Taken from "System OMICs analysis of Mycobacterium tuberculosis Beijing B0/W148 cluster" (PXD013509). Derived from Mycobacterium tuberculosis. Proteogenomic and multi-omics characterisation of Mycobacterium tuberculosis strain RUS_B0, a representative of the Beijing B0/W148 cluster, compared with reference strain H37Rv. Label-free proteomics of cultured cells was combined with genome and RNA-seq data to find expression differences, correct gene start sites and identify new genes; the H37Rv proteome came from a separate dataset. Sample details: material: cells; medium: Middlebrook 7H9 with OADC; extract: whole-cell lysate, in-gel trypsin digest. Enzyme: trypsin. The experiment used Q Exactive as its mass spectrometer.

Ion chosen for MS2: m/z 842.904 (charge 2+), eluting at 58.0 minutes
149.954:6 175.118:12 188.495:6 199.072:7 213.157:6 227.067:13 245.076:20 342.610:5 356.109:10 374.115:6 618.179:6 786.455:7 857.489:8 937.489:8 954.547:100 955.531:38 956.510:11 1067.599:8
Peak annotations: 175.118 = y1 +R, 786.455 = y7, 857.489 = y8 +A, 954.547 = y9 +P, 245.076 = b2 +ED, 374.115 = b3 +E, 618.179 = b5 +DE, 227.067 = b2-H2O, 356.109 = b3-H2O, 213.157 = int. LV
Interpretation: EDEDELPAGVNELVR (confidence 99%)
From protein: DNA-directed RNA polymerase subunit beta (rpoB, P9WGY9)
Protein positions: 856-870
Precursor neutral mass: 1683.793 Da